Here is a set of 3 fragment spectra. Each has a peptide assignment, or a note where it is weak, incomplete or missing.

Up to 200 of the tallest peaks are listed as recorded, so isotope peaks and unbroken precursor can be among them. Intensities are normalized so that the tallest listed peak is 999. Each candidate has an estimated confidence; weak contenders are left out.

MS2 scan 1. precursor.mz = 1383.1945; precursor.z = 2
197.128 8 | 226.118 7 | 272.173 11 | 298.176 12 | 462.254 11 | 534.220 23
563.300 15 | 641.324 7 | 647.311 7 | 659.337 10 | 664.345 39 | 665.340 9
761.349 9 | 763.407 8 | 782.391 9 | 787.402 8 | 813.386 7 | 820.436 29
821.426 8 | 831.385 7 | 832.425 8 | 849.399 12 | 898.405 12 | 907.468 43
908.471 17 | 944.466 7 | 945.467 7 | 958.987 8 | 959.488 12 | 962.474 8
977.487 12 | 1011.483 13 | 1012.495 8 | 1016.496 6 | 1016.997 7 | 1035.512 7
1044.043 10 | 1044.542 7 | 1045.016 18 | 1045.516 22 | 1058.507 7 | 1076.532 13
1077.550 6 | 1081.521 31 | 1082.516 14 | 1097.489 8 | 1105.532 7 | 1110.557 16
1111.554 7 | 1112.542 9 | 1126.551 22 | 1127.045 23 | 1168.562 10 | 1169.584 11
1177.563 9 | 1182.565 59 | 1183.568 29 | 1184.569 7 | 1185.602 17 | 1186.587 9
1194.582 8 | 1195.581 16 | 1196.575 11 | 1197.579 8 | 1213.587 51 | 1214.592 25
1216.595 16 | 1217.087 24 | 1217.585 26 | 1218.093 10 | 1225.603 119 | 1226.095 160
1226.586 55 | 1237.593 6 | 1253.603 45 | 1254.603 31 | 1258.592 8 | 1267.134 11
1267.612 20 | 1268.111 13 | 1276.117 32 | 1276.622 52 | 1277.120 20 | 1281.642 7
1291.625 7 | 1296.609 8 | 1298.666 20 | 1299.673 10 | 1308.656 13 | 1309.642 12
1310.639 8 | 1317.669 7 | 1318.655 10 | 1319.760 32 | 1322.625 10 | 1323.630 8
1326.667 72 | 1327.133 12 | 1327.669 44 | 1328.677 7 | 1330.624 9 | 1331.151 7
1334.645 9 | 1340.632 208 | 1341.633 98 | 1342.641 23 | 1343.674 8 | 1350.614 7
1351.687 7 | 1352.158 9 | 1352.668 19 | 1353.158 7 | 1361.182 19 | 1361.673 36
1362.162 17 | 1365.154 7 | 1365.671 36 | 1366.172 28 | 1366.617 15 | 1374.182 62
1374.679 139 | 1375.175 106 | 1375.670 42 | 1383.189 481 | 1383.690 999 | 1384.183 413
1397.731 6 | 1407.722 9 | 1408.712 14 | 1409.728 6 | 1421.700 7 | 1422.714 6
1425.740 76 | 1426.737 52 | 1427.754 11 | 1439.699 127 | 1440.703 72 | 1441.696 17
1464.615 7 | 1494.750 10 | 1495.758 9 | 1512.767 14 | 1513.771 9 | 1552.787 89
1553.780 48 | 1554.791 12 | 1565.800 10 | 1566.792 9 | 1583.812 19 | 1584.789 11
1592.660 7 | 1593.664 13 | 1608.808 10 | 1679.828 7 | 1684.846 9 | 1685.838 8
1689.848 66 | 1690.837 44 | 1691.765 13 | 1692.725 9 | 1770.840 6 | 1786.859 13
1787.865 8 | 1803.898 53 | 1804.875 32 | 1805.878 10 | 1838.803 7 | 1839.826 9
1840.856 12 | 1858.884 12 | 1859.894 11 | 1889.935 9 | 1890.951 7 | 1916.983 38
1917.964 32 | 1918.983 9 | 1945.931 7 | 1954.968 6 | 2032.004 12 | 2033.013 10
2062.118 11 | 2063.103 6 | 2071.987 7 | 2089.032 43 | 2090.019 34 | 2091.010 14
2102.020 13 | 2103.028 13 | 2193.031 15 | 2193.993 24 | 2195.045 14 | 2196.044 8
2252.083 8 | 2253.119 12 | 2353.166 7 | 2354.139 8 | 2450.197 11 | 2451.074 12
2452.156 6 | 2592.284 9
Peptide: LTTPTYGDLNHLVSATM(+57.02)SGVTTC(+57.02)LR [likely]
Marked peaks:
1383.690	precursor++ 13C
1383.189	precursor++
1384.183	precursor++ 13C2
1340.632	y_12
1226.095	y_22++ 13C
1374.679	precursor-NH3++
1439.699	y_13
1225.603	y_22++
1375.175	precursor-NH3++ 13C
1341.633	y_12 13C
1552.787	y_14
1425.740	b_13
1440.703	y_13 13C
1326.667	b_12
1689.848	y_15
1374.182	precursor-H2O++
1182.565	y_10
1226.586	y_22++ 13C2
1803.898	y_16
1276.622	y_23++ 13C
1426.737	b_13 13C
1213.587	b_11
1553.780	y_14 13C
1253.603	y_11
1327.669	b_12 13C
2089.032	y_19
1375.670	precursor-NH3++ 13C2
1916.983	y_17
2090.019	y_19 13C
1276.117	y_23++
1254.603	y_11 13C
1081.521	y_9
1183.568	y_10 13C
1217.585	y_22-H2O++ 13C2
1214.592	b_11 13C
1217.087	y_22-H2O++ 13C
1127.045	y_20++ 13C
1342.641	y_12 13C2
534.220	internal-PTYGD
1045.516	y_19++ 13C
1126.551	y_20++
1267.612	y_23-NH3++
1277.120	y_23++ 13C2
1583.812	b_15
1045.016	y_19++
1441.696	y_13 13C2
1195.581	b_11-H2O
1216.595	y_22-H2O++
2091.010	y_19 13C2
1512.767	b_14
1082.516	y_9 13C
1408.712	b_13-NH3
1268.111	y_23-NH3++ 13C
1786.859	y_16-NH3
1308.656	b_12-H2O
1076.532	b_10
1554.791	y_14 13C2
2032.004	y_18
959.488	y_17++ 13C
298.176	b_3-H2O
849.399	b_8
1309.642	b_12-NH3
1267.134	y_23-H2O++
2450.197	y_22
1196.575	b_11-H2O 13C
1322.625	y_12-H2O
2033.013	y_18 13C
1494.750	b_14-H2O
1565.800	b_15-H2O
659.337	b_6-H2O
1218.093	y_22-H2O++ 13C3
1168.562	y_21-NH3++
1513.771	b_14 13C
1495.758	b_14-H2O 13C
1566.792	b_15-H2O 13C
1407.722	b_13-H2O
1684.846	b_16
1323.630	y_12-H2O 13C
1787.865	y_16-NH3 13C
2252.083	y_20
962.474	b_9
197.128	b_2-H2O
1310.639	b_12-NH3 13C
1685.838	b_16 13C
1197.579	b_11-H2O 13C2
958.987	y_17++
2353.166	y_21
945.467	b_9-H2O 13C
944.466	b_9-H2O
1016.997	y_18++ 13C
2071.987	y_19-NH3
831.385	b_8-H2O
1328.677	b_12 13C2
1421.700	y_13-H2O
1184.569	y_10 13C2
1016.496	y_18++
1422.714	y_13-H2O 13C

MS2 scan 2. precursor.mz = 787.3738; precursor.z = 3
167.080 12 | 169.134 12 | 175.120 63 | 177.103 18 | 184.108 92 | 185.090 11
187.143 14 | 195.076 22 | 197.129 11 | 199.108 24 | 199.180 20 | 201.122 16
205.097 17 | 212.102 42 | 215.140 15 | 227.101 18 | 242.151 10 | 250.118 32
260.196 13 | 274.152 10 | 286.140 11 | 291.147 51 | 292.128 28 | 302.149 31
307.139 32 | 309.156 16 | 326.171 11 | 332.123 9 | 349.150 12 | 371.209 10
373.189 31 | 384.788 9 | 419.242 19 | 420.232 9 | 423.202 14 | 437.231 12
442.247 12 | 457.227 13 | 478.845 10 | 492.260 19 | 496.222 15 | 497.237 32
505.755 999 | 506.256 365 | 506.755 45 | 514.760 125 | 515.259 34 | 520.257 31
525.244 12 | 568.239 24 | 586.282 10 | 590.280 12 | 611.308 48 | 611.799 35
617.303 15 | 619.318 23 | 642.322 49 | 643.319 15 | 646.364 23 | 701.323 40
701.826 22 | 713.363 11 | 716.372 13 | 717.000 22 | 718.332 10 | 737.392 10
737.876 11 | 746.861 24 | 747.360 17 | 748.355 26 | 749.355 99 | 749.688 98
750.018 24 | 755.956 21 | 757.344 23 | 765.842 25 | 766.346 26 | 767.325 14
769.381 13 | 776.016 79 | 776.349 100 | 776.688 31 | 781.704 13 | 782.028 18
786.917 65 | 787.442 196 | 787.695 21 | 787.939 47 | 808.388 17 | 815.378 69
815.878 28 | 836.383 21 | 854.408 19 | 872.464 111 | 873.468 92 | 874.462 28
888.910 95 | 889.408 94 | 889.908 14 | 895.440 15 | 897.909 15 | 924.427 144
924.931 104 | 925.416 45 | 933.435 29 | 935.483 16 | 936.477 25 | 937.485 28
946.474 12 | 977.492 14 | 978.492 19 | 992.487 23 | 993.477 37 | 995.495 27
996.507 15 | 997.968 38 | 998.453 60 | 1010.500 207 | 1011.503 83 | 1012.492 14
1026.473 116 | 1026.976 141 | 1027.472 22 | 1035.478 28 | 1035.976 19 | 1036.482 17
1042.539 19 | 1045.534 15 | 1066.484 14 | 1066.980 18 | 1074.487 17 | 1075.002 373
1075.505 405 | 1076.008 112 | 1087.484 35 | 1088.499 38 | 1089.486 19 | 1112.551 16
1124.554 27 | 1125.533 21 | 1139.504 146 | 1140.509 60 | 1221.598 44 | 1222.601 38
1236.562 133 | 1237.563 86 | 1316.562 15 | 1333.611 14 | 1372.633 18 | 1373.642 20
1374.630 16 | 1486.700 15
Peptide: no reliable match

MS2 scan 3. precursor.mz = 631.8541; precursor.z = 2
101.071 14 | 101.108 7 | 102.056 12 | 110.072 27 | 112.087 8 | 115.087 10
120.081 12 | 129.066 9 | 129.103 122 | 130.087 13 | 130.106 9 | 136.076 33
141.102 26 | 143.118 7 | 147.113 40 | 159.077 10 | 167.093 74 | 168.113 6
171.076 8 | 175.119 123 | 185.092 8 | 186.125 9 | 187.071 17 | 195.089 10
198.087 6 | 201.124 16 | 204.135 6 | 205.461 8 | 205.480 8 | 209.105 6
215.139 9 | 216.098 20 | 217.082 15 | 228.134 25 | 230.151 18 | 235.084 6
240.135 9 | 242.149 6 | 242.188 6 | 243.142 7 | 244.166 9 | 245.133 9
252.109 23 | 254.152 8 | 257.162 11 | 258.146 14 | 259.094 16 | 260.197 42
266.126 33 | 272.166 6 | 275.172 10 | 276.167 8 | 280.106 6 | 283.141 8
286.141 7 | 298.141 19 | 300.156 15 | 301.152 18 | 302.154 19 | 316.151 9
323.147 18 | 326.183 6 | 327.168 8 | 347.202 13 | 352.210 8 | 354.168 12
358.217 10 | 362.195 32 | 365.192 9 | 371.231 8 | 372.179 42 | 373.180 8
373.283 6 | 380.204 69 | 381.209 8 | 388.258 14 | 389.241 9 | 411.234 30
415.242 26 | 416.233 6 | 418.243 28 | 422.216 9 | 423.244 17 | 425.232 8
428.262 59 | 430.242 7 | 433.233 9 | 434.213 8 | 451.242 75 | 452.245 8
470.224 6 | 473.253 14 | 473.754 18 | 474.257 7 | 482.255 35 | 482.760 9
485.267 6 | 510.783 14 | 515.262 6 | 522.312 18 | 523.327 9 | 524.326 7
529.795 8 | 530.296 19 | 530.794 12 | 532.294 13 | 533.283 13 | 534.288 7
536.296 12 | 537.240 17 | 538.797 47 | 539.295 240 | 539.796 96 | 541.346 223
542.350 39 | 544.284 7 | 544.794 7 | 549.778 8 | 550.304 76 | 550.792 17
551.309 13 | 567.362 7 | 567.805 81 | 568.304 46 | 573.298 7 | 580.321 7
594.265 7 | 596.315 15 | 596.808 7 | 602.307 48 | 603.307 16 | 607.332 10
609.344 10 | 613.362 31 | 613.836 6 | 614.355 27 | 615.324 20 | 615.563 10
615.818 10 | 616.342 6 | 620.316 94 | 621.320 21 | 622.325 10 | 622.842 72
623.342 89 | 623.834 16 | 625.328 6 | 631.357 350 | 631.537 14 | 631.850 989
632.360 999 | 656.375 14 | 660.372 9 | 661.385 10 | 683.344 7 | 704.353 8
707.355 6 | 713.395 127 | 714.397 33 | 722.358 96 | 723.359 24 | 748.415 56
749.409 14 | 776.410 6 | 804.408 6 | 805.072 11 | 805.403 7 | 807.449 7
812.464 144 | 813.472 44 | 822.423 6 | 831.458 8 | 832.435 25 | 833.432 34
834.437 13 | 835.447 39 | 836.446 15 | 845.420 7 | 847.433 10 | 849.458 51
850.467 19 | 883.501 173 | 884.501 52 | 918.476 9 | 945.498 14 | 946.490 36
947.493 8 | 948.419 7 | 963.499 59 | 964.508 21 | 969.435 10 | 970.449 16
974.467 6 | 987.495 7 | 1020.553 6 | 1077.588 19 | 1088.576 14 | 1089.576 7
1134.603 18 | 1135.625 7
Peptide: KGH(+57.02)AVGDIPGVR [likely]
Marked peaks:
631.850	precursor++
539.295	y_10++
541.346	y_5
883.501	y_9
812.464	y_8
713.395	y_7
175.119	y_1
539.796	y_10++ 13C
722.358	b_7
623.342	precursor-NH3++
567.805	y_11++
451.242	b_4
622.842	precursor-H2O++
380.204	b_3
428.262	y_4
884.501	y_9 13C
568.304	y_11++ 13C
813.472	y_8 13C
835.447	b_8
542.350	y_5 13C
266.126	internal-H(+57.02)A
714.397	y_7 13C
362.195	b_3-H2O
411.234	y_4-NH3
110.072	immonium H
228.134	internal-AVG
723.359	b_7 13C
252.109	internal-GH(+57.02)
1077.588	y_10
323.147	internal-GH(+57.02)A
1134.603	y_11
423.244	a_4
836.446	b_8 13C
656.375	y_6
1088.576	b_11
533.283	b_5-NH3
257.162	y_2-NH3
607.332	b_6
186.125	b_2
365.192	internal-H(+57.02)AV
422.216	internal-GH(+57.02)AV
433.233	b_4-H2O
112.087	immonium R-NH3
381.209	b_3 13C
352.210	a_3
254.152	internal-PGV
434.213	b_4-NH3
452.245	b_4 13C
704.353	b_7-H2O
1089.576	b_11 13C
101.108	a_1
807.449	a_8
286.141	internal-GDI
534.288	b_5-NH3 13C
544.794	b_11++
168.113	b_2-H2O

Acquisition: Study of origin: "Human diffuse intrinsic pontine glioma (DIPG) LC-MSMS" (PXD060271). Taxon: Homo sapiens. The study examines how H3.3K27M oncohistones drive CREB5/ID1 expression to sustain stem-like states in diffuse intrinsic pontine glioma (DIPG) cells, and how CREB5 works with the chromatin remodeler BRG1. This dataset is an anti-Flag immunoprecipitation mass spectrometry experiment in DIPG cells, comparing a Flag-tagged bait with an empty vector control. Digestion was done with trypsin. Which instrument and fragmentation? Q Exactive HF and HCD.